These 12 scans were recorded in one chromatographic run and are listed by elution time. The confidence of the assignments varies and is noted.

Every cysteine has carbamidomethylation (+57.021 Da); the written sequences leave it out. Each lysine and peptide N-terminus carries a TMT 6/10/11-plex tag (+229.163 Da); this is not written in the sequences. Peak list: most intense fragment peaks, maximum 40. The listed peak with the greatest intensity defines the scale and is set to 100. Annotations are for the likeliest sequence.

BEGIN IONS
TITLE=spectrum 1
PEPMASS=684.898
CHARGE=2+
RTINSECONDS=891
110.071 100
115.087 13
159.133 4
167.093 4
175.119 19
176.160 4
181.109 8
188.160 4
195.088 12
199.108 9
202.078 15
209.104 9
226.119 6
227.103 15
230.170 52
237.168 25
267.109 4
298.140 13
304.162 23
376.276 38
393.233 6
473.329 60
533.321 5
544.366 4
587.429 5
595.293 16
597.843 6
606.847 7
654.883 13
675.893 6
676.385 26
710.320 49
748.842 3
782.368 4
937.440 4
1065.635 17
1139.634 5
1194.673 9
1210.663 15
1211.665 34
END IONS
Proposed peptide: not identified

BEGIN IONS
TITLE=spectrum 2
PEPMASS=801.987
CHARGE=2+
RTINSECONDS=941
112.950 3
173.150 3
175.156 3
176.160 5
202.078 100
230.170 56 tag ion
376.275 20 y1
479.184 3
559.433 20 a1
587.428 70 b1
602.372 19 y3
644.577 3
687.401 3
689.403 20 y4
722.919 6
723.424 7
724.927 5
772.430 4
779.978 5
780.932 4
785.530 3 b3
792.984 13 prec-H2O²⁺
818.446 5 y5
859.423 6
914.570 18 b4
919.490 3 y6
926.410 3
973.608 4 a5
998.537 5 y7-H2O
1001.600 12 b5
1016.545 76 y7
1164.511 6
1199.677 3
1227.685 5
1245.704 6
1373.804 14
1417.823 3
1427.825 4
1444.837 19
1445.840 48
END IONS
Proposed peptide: KPTESPEK, probability 95%

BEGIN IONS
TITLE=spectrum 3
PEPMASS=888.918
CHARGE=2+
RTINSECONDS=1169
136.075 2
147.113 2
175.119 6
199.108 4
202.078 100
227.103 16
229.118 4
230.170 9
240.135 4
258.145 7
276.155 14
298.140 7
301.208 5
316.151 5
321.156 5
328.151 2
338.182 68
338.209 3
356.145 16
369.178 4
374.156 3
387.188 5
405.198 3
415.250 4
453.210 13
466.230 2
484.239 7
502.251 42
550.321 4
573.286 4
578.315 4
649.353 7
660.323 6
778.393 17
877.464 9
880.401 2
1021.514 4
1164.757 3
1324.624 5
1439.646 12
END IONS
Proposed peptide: none found

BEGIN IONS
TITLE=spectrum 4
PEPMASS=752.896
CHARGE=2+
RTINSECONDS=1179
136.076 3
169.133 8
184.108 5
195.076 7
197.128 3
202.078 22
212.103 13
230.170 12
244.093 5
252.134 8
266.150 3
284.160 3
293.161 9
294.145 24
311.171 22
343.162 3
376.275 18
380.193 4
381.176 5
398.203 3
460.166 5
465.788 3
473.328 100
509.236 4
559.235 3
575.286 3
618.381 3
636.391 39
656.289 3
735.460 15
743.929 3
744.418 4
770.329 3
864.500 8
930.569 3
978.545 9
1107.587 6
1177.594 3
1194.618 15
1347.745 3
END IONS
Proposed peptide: none found

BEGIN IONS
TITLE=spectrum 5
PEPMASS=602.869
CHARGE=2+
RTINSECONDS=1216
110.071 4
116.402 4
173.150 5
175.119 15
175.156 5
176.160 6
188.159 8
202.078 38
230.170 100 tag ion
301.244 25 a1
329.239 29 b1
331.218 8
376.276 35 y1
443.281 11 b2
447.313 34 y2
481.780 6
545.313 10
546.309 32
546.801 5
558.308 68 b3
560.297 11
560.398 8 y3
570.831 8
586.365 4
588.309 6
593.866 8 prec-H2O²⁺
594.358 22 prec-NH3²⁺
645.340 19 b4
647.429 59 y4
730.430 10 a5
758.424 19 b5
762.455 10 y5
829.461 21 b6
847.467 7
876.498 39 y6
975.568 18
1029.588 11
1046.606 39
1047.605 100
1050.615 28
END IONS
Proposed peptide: VNDSIAK, probability 95%

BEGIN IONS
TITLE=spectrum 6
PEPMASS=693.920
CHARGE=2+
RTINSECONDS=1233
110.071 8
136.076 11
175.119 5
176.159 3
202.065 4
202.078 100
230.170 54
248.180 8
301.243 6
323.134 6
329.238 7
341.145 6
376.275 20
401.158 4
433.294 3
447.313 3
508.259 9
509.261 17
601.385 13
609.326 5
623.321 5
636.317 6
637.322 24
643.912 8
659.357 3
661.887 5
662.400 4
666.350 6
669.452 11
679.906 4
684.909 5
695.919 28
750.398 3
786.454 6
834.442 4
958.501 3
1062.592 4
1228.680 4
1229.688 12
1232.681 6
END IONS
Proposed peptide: unidentified

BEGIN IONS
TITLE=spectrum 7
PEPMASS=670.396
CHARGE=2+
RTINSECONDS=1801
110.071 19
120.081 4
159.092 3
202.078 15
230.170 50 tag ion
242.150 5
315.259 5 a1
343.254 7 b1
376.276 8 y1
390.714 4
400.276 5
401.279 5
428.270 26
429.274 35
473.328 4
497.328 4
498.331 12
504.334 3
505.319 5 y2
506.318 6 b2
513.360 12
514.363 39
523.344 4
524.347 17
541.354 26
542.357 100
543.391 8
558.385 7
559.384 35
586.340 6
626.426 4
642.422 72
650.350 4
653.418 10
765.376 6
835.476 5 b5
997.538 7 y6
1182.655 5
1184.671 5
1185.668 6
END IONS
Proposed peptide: IYLTDEK, probability 50%; LYETVEK, probability 10%
Different peptides fit this precursor.

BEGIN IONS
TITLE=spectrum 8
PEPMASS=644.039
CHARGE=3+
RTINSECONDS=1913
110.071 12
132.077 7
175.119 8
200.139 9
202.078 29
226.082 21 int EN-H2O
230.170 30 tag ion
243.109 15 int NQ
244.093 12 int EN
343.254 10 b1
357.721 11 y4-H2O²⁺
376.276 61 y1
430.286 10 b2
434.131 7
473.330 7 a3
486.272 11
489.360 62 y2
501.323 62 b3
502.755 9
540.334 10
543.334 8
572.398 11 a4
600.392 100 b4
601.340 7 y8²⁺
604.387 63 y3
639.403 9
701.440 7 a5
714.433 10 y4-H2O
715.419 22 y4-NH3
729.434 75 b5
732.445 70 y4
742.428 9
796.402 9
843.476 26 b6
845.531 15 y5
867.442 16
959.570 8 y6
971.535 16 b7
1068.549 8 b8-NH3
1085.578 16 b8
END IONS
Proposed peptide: ISAVENQNIQDLK, probability 99%

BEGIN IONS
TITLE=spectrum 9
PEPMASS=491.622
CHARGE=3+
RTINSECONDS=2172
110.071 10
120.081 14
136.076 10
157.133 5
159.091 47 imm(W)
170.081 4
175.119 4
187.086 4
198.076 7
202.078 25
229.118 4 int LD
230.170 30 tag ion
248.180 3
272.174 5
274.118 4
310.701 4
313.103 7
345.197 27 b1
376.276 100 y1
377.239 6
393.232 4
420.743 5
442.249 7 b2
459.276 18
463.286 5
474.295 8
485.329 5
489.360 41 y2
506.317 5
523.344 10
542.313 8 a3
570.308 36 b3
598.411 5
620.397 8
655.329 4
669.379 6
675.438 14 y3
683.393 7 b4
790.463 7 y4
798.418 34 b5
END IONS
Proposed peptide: DPQLDWIK, probability 98%

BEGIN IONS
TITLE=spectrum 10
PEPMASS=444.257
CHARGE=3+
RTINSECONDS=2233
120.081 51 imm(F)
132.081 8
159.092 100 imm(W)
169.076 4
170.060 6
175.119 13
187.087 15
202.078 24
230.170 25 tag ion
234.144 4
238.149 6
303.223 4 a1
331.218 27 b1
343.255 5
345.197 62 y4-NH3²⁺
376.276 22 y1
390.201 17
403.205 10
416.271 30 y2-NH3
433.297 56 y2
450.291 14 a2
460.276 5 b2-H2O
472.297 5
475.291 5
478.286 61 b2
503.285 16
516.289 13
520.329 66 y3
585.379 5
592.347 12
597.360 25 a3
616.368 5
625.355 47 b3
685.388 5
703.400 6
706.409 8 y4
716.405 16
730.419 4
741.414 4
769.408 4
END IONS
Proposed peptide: TFFWSGK, probability 90%

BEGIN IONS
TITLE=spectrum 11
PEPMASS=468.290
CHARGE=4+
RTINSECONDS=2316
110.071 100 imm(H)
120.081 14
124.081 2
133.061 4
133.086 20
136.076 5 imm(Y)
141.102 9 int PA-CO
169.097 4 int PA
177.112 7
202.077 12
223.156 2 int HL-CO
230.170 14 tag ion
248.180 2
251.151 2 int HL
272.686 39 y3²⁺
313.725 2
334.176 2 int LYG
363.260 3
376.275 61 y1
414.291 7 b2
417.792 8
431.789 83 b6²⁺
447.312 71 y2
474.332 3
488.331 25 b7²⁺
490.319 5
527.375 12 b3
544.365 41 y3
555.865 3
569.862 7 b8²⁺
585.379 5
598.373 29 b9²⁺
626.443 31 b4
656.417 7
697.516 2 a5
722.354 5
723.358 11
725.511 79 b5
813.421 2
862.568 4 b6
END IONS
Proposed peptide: AIIVVHLYGMPAK, probability 99%

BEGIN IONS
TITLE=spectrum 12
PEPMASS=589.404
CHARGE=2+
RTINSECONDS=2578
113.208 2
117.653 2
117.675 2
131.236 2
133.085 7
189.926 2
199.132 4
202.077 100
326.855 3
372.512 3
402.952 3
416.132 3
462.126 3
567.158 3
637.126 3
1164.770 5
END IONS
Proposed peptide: no confident match

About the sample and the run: Source organism: Chryseobacterium sp. P567. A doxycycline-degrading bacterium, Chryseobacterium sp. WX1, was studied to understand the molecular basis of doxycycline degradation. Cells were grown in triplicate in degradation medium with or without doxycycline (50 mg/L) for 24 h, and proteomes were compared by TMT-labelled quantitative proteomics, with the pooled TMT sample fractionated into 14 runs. Conditions of this sample: strain: WX1; material: cells; time: 24 h; medium: doxycycline degradation medium. For digestion, trypsin was used. How were the spectra acquired? On Orbitrap Exploris 480, using HCD.